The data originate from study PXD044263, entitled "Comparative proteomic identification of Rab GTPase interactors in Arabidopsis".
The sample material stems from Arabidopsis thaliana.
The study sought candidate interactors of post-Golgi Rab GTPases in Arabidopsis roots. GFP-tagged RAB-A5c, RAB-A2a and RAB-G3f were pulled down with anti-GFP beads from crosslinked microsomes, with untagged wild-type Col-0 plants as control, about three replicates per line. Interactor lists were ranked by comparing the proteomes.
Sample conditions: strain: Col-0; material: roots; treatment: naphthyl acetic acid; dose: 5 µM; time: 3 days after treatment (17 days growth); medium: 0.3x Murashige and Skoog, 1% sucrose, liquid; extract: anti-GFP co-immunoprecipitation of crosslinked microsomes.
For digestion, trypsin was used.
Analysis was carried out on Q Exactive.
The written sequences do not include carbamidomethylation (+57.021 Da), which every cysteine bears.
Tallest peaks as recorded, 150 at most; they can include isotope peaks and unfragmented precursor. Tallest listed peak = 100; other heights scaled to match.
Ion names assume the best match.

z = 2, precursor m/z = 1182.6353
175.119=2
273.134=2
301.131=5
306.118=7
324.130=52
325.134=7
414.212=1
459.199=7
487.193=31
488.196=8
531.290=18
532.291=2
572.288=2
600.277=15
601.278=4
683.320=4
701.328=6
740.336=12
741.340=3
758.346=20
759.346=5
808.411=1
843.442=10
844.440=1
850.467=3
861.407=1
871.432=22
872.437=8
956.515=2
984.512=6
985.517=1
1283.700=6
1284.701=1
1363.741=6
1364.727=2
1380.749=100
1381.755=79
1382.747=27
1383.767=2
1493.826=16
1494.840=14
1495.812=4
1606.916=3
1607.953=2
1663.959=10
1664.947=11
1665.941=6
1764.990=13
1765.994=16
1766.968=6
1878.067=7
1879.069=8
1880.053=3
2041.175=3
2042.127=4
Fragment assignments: 175.119 = y1 +R, 531.290 = y4 +VQE, 861.407 = y7 +SQD, 1283.700 = y11, 1380.749 = y12 +P, 1493.826 = y13 +L, 1606.916 = y14 +L, 1764.990 = y16 +TG, 1878.067 = y17 +L, 324.130 = b3 +DAH, 487.193 = b4 +Y, 600.277 = b5 +L, 701.328 = b6 +T, 758.346 = b7 +G, 871.432 = b8 +L, 984.512 = b9 +L, 414.212 = y3-H2O, 306.118 = b3-H2O, 683.320 = b6-H2O, 740.336 = b7-H2O, 459.199 = a4, 843.442 = a8, 956.515 = a9, 273.134 = int. HY-CO, 301.131 = int. HY, 325.134 = b3 isotope, 488.196 = b4 isotope, 532.291 = y4 isotope, 601.278 = b5 isotope, 741.340 = b7-H2O isotope, 759.346 = b7 isotope, 844.440 = a8 isotope, 872.437 = b8 isotope, 985.517 = b9 isotope, 1284.701 = y11 isotope, 1381.755 = y12 isotope, 1382.747 = y12 2nd isotope, 1494.840 = y13 isotope, 1765.994 = y16 isotope, 1879.069 = y17 isotope
Leading candidate: DAHYLTGLLPPVILSQDVQER
P(correct): 99%
Matched intensity: 89%; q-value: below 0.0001; Protein match: NADP-dependent malic enzyme 2 (NADP-ME2, Q9LYG3); Neutral mass: 2363.256 Da